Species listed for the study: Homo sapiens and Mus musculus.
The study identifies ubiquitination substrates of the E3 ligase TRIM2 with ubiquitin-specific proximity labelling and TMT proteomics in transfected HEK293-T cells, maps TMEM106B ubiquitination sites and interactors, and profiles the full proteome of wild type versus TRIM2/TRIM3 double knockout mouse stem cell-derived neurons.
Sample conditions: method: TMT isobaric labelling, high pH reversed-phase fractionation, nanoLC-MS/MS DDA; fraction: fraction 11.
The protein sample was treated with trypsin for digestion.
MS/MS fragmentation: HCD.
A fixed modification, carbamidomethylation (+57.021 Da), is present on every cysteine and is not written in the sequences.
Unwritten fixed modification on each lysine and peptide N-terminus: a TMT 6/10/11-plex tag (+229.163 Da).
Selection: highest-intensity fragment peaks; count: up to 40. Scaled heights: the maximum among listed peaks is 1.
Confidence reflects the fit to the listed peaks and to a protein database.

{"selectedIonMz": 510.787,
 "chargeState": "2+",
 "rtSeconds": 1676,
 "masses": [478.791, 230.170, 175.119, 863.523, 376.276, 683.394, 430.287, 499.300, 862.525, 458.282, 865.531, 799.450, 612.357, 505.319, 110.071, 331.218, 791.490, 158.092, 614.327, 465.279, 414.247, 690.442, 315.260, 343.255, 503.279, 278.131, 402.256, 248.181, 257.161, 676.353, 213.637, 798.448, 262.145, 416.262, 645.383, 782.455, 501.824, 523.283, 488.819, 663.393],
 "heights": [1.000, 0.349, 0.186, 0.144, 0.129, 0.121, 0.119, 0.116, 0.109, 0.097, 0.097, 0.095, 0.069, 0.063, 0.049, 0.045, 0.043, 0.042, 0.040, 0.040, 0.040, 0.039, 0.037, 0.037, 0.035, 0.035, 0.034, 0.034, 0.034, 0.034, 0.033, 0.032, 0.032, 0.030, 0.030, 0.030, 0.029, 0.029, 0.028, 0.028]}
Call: LDM(ox)AAVR
ID confidence: confident
Modifications: oxidation on M3; Chemical formula: C40[13C]4H78N11[15N]O13S; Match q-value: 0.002; Organism: Mus musculus; Precursor neutral mass: 1019.559 Da; Order not shown by the fragments: A5-V6
Fragment annotation:
y1-NH3 158.092
y1 175.119
whole tag 230.170
y2-NH3 257.161
a1 315.260
b1 343.255
y4 416.262
a2 430.287
b2 458.282
precursor-CH4SO 2+ 478.791
y5-CH4SO 499.300
b4-CH4SO 612.357
y6-CH4SO 614.327
b4 676.353
b5-CH4SO 683.394